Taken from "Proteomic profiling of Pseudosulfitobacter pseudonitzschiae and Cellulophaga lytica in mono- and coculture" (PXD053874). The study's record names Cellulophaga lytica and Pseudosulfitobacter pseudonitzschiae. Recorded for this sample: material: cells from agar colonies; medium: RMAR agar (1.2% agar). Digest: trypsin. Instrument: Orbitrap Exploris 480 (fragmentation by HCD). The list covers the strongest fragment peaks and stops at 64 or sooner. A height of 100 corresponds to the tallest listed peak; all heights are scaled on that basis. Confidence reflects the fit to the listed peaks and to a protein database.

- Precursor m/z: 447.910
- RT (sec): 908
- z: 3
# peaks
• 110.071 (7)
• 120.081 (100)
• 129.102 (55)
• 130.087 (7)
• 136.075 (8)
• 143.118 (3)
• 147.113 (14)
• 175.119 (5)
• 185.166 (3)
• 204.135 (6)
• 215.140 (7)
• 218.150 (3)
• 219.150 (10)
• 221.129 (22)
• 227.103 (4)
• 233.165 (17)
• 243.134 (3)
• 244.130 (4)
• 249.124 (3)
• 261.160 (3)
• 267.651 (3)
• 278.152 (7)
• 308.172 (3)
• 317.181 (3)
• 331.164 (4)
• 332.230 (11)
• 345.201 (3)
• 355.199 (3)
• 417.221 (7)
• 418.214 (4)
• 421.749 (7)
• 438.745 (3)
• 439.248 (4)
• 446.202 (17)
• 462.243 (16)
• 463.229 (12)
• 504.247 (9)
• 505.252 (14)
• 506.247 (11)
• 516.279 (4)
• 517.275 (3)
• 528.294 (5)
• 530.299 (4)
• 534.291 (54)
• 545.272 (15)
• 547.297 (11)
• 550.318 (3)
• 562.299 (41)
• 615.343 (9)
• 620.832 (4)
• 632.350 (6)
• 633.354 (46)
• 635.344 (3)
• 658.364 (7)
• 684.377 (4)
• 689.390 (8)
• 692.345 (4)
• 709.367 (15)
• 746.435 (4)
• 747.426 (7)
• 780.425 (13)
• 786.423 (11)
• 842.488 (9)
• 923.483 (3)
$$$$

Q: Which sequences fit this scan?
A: KGYNVFVSDKGK (secure)

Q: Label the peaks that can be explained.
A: imm. F (120.081), y1-H2O (129.102), y5 (534.291), y6 (633.354), b5 (562.299), b4-NH3 (446.202), b5-NH3 (545.272), b6 (709.367), y1 (147.113), y7 (780.425), b4 (463.229), y3 (332.230), y6-H2O (615.343), imm. Y (136.075), y1-NH3 (130.087), y2 (204.135), internal-DK (244.130), b6-NH3 (692.345), y5-H2O (516.279), internal-SDK (331.164), y6++ (317.181), y6-H2O++ (308.172), y5++ (267.651)
Probably mixed in: TFAVHQQLGGQR, 3+, precursor 447.91. Ions: y1 (175.119), b2 (249.124), y4 (417.221), y6 (658.364), y7 (786.423), y8 (923.483)